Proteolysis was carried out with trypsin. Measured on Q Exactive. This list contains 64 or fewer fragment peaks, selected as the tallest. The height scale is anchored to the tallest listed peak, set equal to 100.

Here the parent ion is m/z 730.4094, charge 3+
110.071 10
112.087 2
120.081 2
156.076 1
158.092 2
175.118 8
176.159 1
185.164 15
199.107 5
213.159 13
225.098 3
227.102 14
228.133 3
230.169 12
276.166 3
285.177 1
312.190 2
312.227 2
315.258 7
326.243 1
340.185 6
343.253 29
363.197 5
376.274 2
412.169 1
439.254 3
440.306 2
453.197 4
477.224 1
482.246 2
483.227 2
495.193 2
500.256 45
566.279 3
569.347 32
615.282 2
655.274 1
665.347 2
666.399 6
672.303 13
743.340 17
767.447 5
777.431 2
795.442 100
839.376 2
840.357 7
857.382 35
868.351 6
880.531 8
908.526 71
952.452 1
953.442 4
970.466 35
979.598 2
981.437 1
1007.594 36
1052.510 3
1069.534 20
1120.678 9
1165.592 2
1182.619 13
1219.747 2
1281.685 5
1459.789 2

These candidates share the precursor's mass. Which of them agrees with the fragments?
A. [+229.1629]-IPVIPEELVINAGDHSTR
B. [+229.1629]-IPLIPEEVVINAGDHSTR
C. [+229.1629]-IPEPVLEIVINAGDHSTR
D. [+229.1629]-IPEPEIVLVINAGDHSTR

Answer: D
Matched b and y ions stand at 16 for A, 14 for B, 18 for C and 21 for D.

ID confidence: 0.99
Interpreted peaks: 795.442: b5, 908.526: b6, 500.256: y4, 1007.594: b7, 857.382: y8, 970.466: y9, 569.347: b3, 343.253: b1, 1069.534: y10, 743.340: y7, 185.164: internal IV-CO, 227.102: internal PE, 213.159: internal IV, 1182.619: y11, 672.303: y6, 230.169: tag ion, 110.071: imm. H, 1120.678: b8, 880.531: a6, 175.118: y1, 315.258: a1, 840.357: y8-NH3, 666.399: b4, 340.185: internal PEI, 767.447: a5, 199.107: internal PE-CO, 1281.685: y12, 363.197: y3, 453.197: internal PEPE, 953.442: y9-NH3, 566.279: internal PEPEI, 228.133: internal IN, 276.166: y2, 439.254: internal PEIV, 225.098: internal HS, 1052.510: y10-NH3, 1219.747: b9, 615.282: y5, 665.347: internal PEPEIV, 483.227: y4-NH3, 1165.592: y11-NH3, 777.431: b5-H2O, 158.092: y1-NH3, 440.306: b2, 482.246: y4-H2O, 979.598: a7, 839.376: y8-H2O, 312.227: internal VLV, 112.087: imm. R-NH3, 952.452: y9-H2O, 477.224: y9-NH3^2, 326.243: internal IVL, 655.274: y6-NH3